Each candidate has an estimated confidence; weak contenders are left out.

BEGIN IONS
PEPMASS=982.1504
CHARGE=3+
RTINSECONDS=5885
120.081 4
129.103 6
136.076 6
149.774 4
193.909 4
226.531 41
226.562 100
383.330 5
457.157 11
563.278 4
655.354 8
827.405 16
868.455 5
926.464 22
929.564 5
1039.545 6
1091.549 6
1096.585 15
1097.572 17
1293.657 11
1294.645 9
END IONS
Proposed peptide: VGTDDYIRPIYPEDDVGIVGDYLGFR
Probability correct: 0.60
Neutral mass: 2943.429 Da
Labelled peaks:
m/z 655.354: y5
m/z 827.405: y7
m/z 926.464: y8
m/z 1039.545: y9
m/z 1096.585: y10
m/z 1293.657: b11
m/z 129.103: a2
m/z 457.157: int(PEDD)
m/z 120.081: immonium F
m/z 136.076: immonium Y

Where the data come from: Species of origin: Fomitopsis pinicola. The protease here was trypsin. Acquisition instrument: Orbitrap Exploris 480.